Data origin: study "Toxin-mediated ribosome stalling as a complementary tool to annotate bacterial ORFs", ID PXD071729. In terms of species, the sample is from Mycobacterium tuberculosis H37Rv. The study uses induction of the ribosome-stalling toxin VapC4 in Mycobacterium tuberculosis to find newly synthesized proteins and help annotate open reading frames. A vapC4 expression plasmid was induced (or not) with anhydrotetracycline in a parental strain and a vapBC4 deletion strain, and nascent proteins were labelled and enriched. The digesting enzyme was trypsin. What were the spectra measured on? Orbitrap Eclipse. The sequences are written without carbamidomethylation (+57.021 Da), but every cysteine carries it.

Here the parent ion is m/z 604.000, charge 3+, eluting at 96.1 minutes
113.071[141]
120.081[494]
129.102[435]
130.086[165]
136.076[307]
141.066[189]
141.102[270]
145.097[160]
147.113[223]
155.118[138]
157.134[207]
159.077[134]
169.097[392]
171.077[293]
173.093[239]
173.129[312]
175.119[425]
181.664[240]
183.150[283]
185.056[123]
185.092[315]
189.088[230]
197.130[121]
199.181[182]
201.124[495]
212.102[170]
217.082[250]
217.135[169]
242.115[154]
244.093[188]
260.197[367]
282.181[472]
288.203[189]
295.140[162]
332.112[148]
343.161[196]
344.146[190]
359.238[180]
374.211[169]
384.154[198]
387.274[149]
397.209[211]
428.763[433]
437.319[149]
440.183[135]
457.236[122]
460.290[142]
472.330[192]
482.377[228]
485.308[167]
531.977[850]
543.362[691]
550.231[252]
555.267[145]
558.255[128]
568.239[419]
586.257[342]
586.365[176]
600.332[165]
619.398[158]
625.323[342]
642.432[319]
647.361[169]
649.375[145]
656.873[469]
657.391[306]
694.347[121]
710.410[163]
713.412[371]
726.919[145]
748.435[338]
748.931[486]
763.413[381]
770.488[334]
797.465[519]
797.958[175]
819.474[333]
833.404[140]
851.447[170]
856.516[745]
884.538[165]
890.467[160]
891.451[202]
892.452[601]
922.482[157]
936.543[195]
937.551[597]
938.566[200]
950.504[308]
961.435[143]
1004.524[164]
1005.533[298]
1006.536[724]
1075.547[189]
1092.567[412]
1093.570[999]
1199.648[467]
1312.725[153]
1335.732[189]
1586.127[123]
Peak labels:
y1 +K 147.113
y2 +I 260.197
y7 856.516
y7++ 428.763
y8++ +L 485.308
y10 +DD 1199.648
y10++ 600.332
y11 +I 1312.725
y11++ 656.873
y12++ +I 713.412
y13++ +A 748.931
y14++ +P 797.465
y14+++ 531.977
b2 +TD 217.082
y1-H2O 129.102
y1-NH3 130.086
a2 189.088
Best candidate: TDPAIIDDLPEKIEIK 99%
Modified residues: none
Monoisotopic mass: 1808.9771 Da
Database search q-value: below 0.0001
Measured neutral mass: 1808.978 Da
Order not shown by the fragments: T1-D2, P10-E14